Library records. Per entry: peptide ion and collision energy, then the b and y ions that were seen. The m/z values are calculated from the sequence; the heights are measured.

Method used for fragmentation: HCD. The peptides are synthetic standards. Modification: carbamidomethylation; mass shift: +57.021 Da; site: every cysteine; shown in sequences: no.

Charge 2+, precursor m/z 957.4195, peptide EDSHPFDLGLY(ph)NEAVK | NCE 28
147.113	280	y1
246.181	190	y2
317.218	190	y3
469.168	729	b4
713.289	70	b6
723.339	160	y12 2+
791.869	160	y13 2+
799.314	80	b13 2+
803.333	220	y6
941.400	180	b8
973.439	350	y8
1086.523	270	y9
1111.505	70	b10
1348.618	70	y11
1445.671	999	y12

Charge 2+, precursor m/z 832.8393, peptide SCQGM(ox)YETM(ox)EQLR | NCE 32
175.119	402	y1
248.070	999	b2
288.203	317	y2
376.129	219	b3
416.262	378	y3
433.150	317	b4
545.304	475	y4
580.185	134	b5
616.768	24	y9 2+
692.340	317	y5
709.308	37	y11 2+
743.249	37	b6
789.323	73	y12 2+
793.387	962	y6
872.291	37	b7
922.430	792	y7
1085.493	987	y8
1232.529	171	y9
1289.550	792	y10
1417.609	146	y11

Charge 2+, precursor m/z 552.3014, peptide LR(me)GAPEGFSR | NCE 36
175.119	380	y1
255.163	10	b5 2+
262.151	50	y2
284.208	70	b2
341.230	40	b3
346.672	80	y6 2+
348.195	60	b7 2+
409.219	30	y3
410.701	10	y8 2+
412.267	130	b4
421.730	30	b8 2+
465.246	30	b9 2+
466.241	440	y4
495.759	70	y9 2+
595.283	50	y5
638.362	330	b6
692.336	519	y6
695.383	470	b7
763.373	170	y7
820.395	999	y8
842.452	240	b8
929.484	100	b9

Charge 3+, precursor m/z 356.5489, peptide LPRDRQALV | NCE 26
118.086	230	y1
231.170	20	y2
319.690	30	b5 2+
383.720	120	b6 2+
419.238	999	b7 2+
429.251	10	y7 2+
475.780	939	b8 2+
477.778	519	y8 2+
482.272	20	b4
837.469	10	b7

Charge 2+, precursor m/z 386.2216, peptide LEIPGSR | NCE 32
175.119	110	y1
208.616	130	y4 2+
243.134	589	b2
319.172	60	y3
416.225	999	y4
529.309	380	y5
658.352	150	y6